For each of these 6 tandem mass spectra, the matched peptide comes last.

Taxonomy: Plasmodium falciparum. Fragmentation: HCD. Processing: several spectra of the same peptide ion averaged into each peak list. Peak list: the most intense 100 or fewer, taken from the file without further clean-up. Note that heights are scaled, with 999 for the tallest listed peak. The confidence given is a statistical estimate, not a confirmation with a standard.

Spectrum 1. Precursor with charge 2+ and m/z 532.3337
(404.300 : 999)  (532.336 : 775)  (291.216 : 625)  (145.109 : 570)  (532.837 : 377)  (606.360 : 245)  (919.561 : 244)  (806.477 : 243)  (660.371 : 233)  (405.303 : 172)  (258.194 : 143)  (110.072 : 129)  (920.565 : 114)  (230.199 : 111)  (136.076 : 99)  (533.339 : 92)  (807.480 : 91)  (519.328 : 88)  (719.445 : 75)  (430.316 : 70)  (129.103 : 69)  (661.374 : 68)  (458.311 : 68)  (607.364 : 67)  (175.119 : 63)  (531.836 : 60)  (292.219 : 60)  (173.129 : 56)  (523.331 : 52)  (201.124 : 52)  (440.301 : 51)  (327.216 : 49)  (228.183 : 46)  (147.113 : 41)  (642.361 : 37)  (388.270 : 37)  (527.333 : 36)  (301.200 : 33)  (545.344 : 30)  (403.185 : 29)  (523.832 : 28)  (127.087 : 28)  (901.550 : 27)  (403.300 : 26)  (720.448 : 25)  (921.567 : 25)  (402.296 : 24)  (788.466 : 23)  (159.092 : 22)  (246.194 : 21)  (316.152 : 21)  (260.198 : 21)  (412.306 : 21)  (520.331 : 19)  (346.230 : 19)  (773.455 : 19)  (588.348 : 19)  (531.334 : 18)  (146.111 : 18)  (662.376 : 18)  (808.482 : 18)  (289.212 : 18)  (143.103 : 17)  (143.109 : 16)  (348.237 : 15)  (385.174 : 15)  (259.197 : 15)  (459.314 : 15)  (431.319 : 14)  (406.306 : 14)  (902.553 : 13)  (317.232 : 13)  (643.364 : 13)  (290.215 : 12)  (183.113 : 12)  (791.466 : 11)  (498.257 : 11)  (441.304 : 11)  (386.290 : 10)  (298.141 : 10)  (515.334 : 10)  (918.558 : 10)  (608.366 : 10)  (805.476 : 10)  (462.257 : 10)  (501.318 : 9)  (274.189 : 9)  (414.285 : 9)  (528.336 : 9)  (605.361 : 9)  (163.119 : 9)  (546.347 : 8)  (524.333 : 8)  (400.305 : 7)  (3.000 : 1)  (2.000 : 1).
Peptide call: [iTRAQ4plex]-LSISDLK[iTRAQ4plex]
Certainty: 0.99
Lower-ranked matches: n/a
Explained intensity: 81%
Labelled peaks: 145.11 -> whole tag; 146.11 -> whole tag iso1; 173.13 -> internal SI-CO; 183.11 -> internal SI-H2O; 201.12 -> internal SI; 230.20 -> a1; 258.19 -> b1; 259.20 -> b1 iso1; 274.19 -> y1-NH3; 291.22 -> y1; 292.22 -> y1 iso1; 298.14 -> internal ISD-H2O; 316.15 -> internal ISD; 317.23 -> a2; 327.22 -> b2-H2O; 386.29 -> y2-H2O; 403.19 -> internal SISD; 404.30 -> y2; 405.30 -> y2 iso1; 406.31 -> y2 iso2; 430.32 -> a3; 431.32 -> a3 iso1; 440.30 -> b3-H2O; 441.30 -> b3-H2O iso1; 458.31 -> b3; 459.31 -> b3 iso1; 501.32 -> y3-H2O; 519.33 -> y3; 520.33 -> y3 iso1; 523.33 -> p-H2O++; 523.83 -> p-H2O++ iso1; 524.33 -> p-H2O++ iso2; 527.33 -> b4-H2O; 528.34 -> b4-H2O iso1; 532.34 -> p++; 532.84 -> p++ iso1; 533.34 -> p++ iso2; 545.34 -> b4; 546.35 -> b4 iso1; 588.35 -> y4-H2O; 606.36 -> y4; 607.36 -> y4 iso1; 608.37 -> y4 iso2; 642.36 -> b5-H2O; 643.36 -> b5-H2O iso1; 660.37 -> b5; 661.37 -> b5 iso1; 662.38 -> b5 iso2; 719.45 -> y5; 720.45 -> y5 iso1; 773.46 -> b6; 788.47 -> y6-H2O; 806.48 -> y6; 807.48 -> y6 iso1; 808.48 -> y6 iso2

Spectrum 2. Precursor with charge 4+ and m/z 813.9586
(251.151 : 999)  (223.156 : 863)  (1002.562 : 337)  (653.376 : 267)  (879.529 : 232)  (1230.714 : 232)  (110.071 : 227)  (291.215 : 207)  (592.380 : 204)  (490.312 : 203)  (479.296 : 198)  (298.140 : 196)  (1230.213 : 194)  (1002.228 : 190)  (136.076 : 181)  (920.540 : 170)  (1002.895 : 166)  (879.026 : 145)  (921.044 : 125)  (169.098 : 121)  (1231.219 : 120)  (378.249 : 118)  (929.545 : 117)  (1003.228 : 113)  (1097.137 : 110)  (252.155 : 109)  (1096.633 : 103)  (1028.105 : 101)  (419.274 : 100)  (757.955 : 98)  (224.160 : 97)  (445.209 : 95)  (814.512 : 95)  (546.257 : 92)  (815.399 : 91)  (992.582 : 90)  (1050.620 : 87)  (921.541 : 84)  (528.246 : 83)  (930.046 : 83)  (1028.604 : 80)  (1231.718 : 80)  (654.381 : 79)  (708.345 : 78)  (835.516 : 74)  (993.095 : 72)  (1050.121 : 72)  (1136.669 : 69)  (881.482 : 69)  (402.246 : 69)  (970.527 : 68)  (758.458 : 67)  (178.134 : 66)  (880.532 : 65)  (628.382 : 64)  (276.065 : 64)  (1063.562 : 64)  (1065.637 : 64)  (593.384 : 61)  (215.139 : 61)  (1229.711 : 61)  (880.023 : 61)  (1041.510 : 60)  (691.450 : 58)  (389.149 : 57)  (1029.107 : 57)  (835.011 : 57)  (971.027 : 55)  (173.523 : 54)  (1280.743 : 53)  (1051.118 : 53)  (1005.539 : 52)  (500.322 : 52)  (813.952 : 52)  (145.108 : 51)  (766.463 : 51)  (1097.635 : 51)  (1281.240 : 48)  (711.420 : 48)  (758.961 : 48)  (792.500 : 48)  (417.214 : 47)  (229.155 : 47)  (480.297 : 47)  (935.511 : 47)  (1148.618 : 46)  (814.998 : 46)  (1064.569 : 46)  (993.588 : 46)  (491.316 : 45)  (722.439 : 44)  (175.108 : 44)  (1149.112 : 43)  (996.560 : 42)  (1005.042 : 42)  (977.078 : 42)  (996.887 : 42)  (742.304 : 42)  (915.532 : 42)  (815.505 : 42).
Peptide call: [iTRAQ4plex]-LIEQTITLDK[iTRAQ4plex]AIETLQLC[Carbamidomethyl]DIYAQK[iTRAQ4plex]
Certainty: 0.99
Lower-ranked matches: n/a
Explained intensity: 30%
Labelled peaks: 136.08 -> imm. Y; 145.11 -> whole tag; 291.22 -> y1; 389.15 -> internal LC[Carbamidomethyl]D; 402.25 -> y2-NH3; 419.27 -> y2; 490.31 -> y3; 491.32 -> y3 iso1; 500.32 -> b3; 628.38 -> b4; 653.38 -> y4; 654.38 -> y4 iso1; 711.42 -> b5-H2O; 722.44 -> b10++; 757.96 -> b11++; 758.46 -> b11++ iso1; 758.96 -> b11++ iso2; 766.46 -> y5; 813.95 -> p++++; 879.03 -> b13++; 879.53 -> b13++ iso1; 880.02 -> b13++ iso2; 880.53 -> b13++ iso3; 881.48 -> y6; 920.54 -> b14-H2O++; 921.04 -> b14-H2O++ iso1; 921.54 -> b14-H2O++ iso2; 929.55 -> b14++; 930.05 -> b14++ iso1; 977.08 -> b15-H2O++; 1041.51 -> y7; 1050.12 -> b16++; 1050.62 -> b16++ iso1; 1051.12 -> b16++ iso2

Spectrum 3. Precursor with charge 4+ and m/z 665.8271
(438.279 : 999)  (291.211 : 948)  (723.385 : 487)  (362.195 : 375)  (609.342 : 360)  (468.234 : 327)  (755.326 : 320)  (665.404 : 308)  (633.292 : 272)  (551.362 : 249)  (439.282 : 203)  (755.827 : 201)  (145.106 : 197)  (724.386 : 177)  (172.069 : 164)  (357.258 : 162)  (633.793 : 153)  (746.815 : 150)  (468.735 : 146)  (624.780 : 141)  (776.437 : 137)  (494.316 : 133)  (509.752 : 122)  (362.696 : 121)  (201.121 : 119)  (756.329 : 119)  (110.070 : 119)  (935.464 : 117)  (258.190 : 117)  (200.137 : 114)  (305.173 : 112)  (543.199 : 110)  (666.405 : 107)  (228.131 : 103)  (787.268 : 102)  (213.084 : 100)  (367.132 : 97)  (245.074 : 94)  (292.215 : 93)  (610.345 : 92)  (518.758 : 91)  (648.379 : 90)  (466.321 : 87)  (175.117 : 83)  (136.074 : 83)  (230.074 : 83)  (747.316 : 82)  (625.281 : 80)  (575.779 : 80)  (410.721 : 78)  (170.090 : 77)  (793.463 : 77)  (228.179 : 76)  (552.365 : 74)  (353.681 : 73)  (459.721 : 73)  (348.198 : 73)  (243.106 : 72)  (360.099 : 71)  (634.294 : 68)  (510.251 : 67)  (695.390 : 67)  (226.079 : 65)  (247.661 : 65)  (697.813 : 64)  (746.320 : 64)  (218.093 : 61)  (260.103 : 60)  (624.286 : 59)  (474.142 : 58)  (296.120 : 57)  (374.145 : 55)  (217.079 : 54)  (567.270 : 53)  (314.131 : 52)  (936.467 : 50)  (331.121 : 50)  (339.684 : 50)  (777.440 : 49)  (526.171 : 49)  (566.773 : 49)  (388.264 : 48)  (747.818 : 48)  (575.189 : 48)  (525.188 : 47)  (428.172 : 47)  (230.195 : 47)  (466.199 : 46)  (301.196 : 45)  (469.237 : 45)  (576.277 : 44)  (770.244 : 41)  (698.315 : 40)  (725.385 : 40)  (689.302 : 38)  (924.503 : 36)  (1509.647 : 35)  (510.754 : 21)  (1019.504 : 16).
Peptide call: [iTRAQ4plex]-IVHDNPDTNDEDINMQNLFK[iTRAQ4plex]
Certainty: 0.99
Lower-ranked matches: n/a
Explained intensity: 86%
Labelled peaks: 110.07 -> imm. H; 145.11 -> whole tag; 200.14 -> internal IN-CO; 213.08 -> internal PD; 217.08 -> internal DT; 228.13 -> internal IN; 230.07 -> internal DN; 230.20 -> a1; 243.11 -> internal QN; 245.07 -> internal DE; 247.66 -> b3++; 258.19 -> b1; 260.10 -> internal MQ; 291.21 -> y1; 292.22 -> y1 iso1; 296.12 -> internal PDT-H2O; 305.17 -> b4++; 314.13 -> internal PDT; 331.12 -> internal DTN; 353.68 -> b5-NH3++; 357.26 -> b2; 360.10 -> internal DED; 362.20 -> b5++; 362.70 -> b5++ iso1; 367.13 -> internal HDN; 374.15 -> internal NMQ; 410.72 -> b6++; 428.17 -> internal NPDT; 438.28 -> y2; 439.28 -> y2 iso1; 459.72 -> b7-NH3++; 466.20 -> internal VHDN; 466.32 -> a3; 468.23 -> b7++; 468.74 -> b7++ iso1; 469.24 -> b7++ iso2; 474.14 -> internal NDED; 494.32 -> b3; 509.75 -> b8-H2O++; 510.25 -> b8-H2O++ iso1; 510.75 -> b8-H2O++ iso2; 518.76 -> b8++; 543.20 -> internal PDTND; 551.36 -> y3; 552.37 -> y3 iso1; 566.77 -> b9-H2O++; 567.27 -> b9-NH3++; 575.78 -> b9++; 576.28 -> b9++ iso1; 609.34 -> b4; 610.35 -> b4 iso1; 624.29 -> b10-H2O++; 624.78 -> b10-NH3++; 625.28 -> b10-NH3++ iso1; 633.29 -> b10++; 633.79 -> b10++ iso1; 634.29 -> b10++ iso2; 648.38 -> y4-NH3; 689.30 -> b11-NH3++; 695.39 -> a5; 697.81 -> b11++; 698.32 -> b11++ iso1; 723.39 -> b5; 724.39 -> b5 iso1; 725.39 -> b5 iso2; 746.32 -> b12-H2O++; 746.82 -> b12-NH3++; 747.32 -> b12-NH3++ iso1; 747.82 -> b12-NH3++ iso2; 755.33 -> b12++; 755.83 -> b12++ iso1; 756.33 -> b12++ iso2; 776.44 -> y5-NH3; 777.44 -> y5-NH3 iso1; 793.46 -> y5; 924.50 -> y6; 935.46 -> b7; 936.47 -> b7 iso1; 1509.65 -> b12

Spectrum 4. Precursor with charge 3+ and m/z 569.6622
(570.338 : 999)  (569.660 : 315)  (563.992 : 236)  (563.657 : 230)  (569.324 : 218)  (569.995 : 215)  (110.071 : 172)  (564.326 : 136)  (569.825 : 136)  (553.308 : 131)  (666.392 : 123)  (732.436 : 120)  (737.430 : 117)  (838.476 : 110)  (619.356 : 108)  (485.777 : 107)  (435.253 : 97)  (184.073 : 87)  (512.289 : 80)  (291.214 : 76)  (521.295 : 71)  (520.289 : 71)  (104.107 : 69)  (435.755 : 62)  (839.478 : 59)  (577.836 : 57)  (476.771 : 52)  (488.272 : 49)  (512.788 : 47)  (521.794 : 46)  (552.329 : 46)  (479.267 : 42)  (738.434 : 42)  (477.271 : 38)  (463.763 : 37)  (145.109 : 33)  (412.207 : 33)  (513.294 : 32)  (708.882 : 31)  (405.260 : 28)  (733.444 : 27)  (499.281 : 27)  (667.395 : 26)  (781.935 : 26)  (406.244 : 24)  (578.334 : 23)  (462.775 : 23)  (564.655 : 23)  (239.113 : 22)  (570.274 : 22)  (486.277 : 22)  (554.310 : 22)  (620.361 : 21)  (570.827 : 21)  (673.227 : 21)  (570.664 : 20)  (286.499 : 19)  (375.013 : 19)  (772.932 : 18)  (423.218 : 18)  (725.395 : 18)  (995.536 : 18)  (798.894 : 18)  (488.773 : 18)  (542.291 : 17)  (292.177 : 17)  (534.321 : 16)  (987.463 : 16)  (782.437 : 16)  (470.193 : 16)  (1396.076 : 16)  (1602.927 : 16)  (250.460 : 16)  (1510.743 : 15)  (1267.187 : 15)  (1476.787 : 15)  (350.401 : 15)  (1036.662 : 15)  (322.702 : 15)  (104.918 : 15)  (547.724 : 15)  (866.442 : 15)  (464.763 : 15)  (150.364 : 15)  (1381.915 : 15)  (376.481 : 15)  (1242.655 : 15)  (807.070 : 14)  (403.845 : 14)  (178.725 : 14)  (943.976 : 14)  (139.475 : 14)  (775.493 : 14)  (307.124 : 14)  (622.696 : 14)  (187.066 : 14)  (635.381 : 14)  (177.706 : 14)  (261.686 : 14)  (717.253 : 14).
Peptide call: [iTRAQ4plex]-IFDVLHTALFDK[iTRAQ4plex]
Certainty: 0.99
Lower-ranked matches: n/a
Explained intensity: 58%
Labelled peaks: 110.07 -> imm. H; 145.11 -> whole tag; 239.11 -> internal HT; 291.21 -> y1; 405.26 -> b2; 406.24 -> y2; 435.25 -> b6++; 435.76 -> b6++ iso1; 476.77 -> b7-H2O++; 477.27 -> b7-H2O++ iso1; 479.27 -> y7-H2O++; 485.78 -> b7++; 486.28 -> b7++ iso1; 488.27 -> y7++; 488.77 -> y7++ iso1; 512.29 -> b8-H2O++; 512.79 -> b8-H2O++ iso1; 513.29 -> b8-H2O++ iso2; 520.29 -> b3; 521.30 -> b8++; 521.79 -> b8++ iso1; 553.31 -> y3; 554.31 -> y3 iso1; 563.66 -> p-H2O+++; 563.99 -> p-H2O+++ iso1; 564.33 -> p-H2O+++ iso2; 564.66 -> p-H2O+++ iso3; 569.66 -> p+++; 570.00 -> p+++ iso1; 577.84 -> b9++; 578.33 -> b9++ iso1; 619.36 -> b4; 620.36 -> b4 iso1; 666.39 -> y4; 667.40 -> y4 iso1; 708.88 -> b11++; 725.40 -> y11++; 732.44 -> b5; 733.44 -> b5 iso1; 737.43 -> y5; 738.43 -> y5 iso1; 838.48 -> y6; 839.48 -> y6 iso1

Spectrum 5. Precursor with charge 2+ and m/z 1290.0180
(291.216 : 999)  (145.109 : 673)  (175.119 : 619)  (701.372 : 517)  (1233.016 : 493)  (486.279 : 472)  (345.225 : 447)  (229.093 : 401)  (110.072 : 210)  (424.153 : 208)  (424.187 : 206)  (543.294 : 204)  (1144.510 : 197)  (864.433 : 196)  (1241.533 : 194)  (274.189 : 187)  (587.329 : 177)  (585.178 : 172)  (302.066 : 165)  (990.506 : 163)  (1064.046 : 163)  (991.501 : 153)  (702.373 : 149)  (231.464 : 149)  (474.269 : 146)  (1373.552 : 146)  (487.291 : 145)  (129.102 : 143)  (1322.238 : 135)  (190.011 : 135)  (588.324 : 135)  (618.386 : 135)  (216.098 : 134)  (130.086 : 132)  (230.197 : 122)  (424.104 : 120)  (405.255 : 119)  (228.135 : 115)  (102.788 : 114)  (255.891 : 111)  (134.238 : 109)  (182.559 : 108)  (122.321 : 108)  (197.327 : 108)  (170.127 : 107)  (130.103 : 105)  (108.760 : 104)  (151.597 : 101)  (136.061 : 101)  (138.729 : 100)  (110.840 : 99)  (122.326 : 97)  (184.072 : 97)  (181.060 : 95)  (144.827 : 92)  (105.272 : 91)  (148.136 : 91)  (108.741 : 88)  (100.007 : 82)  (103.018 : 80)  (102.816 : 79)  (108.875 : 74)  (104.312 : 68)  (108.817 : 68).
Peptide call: [iTRAQ4plex]-LNNTNYEDDDENNENS[Phospho]EGIR
Certainty: 0.90
Lower-ranked matches: n/a
Explained intensity: 35%
Labelled peaks: 145.11 -> whole tag; 175.12 -> y1; 230.20 -> a1; 345.23 -> y3; 474.27 -> y4; 486.28 -> b3; 487.29 -> b3 iso1; 543.29 -> y5-H3PO4; 587.33 -> b4; 588.32 -> b4 iso1; 701.37 -> b5; 702.37 -> b5 iso1; 864.43 -> b6; 1373.55 -> y12-H3PO4

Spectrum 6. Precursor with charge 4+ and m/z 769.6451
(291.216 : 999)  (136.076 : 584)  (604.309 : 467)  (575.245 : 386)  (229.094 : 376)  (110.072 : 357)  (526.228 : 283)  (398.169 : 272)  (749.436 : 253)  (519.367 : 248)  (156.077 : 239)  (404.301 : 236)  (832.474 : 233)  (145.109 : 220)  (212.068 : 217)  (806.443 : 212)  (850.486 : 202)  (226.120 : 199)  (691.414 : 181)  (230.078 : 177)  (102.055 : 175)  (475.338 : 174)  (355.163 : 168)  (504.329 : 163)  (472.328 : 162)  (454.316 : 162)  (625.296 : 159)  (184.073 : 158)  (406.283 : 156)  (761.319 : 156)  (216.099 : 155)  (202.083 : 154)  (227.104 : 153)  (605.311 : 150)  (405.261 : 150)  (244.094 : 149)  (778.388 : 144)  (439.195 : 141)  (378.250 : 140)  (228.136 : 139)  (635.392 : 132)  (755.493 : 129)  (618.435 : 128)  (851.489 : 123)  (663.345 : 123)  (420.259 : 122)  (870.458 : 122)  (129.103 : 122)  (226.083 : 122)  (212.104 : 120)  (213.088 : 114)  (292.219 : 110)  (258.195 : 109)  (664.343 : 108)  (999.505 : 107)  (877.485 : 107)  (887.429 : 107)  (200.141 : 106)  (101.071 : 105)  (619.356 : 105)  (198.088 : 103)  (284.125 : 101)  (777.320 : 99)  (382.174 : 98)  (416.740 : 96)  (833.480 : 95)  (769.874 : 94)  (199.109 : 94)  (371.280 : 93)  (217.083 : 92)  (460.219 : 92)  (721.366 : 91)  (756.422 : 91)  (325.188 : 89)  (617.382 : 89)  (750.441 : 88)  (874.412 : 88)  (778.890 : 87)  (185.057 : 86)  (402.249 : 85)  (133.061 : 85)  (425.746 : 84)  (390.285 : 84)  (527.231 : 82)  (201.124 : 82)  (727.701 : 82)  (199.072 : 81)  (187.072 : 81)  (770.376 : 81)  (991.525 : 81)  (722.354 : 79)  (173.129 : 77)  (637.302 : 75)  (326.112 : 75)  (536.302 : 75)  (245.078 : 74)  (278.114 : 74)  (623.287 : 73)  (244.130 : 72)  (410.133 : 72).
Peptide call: [iTRAQ4plex]-ILTYNTIENNSINNTNLENHDNVK[iTRAQ4plex]
Certainty: 0.99
Lower-ranked matches: n/a
Explained intensity: 34%
Labelled peaks: 102.06 -> imm. E; 110.07 -> imm. H; 136.08 -> imm. Y; 145.11 -> whole tag; 258.20 -> b1; 291.22 -> y1; 292.22 -> y1 iso1; 371.28 -> b2; 390.29 -> y2; 454.32 -> b3-H2O; 472.33 -> b3; 504.33 -> y3; 617.38 -> b4-H2O; 619.36 -> y4; 635.39 -> b4; 721.37 -> y11++; 749.44 -> b5; 750.44 -> b5 iso1; 756.42 -> y5; 778.39 -> y12++; 778.89 -> y12++ iso1; 832.47 -> b6-H2O; 833.48 -> b6-H2O iso1; 850.49 -> b6; 851.49 -> b6 iso1; 870.46 -> y6; 999.51 -> y7